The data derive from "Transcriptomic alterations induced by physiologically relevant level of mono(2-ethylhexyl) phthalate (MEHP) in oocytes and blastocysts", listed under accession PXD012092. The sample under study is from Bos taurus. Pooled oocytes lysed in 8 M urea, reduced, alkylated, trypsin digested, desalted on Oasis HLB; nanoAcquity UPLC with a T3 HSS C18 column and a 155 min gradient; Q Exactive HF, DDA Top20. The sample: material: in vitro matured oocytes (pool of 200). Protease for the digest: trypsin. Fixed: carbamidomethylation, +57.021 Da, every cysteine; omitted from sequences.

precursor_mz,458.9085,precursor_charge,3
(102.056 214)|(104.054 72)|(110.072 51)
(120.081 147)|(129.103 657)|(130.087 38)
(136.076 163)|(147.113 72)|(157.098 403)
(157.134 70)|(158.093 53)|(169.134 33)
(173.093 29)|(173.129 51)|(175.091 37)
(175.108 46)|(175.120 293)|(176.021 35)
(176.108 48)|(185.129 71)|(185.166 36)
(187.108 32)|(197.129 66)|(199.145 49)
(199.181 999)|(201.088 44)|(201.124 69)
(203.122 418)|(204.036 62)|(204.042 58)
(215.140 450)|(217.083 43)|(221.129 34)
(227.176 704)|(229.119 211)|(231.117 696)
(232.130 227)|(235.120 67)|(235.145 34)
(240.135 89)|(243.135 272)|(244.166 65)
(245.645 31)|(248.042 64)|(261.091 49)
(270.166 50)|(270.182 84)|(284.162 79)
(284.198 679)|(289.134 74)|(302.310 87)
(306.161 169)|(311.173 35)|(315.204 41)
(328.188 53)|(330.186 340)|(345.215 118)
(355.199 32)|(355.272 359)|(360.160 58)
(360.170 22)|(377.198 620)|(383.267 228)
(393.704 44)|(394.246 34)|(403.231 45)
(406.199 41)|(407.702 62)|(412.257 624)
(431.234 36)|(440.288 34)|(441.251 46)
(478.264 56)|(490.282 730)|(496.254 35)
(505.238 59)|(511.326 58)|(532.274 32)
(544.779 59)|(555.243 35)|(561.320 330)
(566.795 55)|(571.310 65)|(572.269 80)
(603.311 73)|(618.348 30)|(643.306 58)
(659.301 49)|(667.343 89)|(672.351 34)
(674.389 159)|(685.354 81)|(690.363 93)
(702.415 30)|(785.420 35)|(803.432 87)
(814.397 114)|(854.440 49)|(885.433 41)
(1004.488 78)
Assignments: {"175.120": "y1+ +R", "306.161": "y2+ +M", "377.198": "y3+ +A", "490.282": "y4+ +L", "245.645": "y4++", "561.320": "y5+ +A", "690.363": "y6+ +E", "1004.488": "y9+ +AEN", "566.795": "y10++ +K", "243.135": "b2+ +LE", "571.310": "b5+ +KAE", "685.354": "b6+ +N", "814.397": "b7+ +E", "407.702": "b7++", "885.433": "b8+ +A", "158.093": "y1-NH3+", "289.134": "y2-NH3+", "360.170": "y3-NH3+", "672.351": "y6-H2O+", "393.704": "y7-H2O++", "667.343": "b6-H2O+", "215.140": "a2+", "102.056": "E immonium", "104.054": "M immonium"}
Proposed sequence: LEKAENEALAMR (confidence 99%)
PTMs: none
Chemical formula: C57H99N17O20S
Explained intensity: 29%
Cleavages seen: 9 of 11
Source protein: B-cell receptor-associated protein (BCAP31, Q5E9F1)
Residues: 201-212
Precursor neutral mass: 1373.704 Da
Stretches of unproven order: L1-E2, A4-E5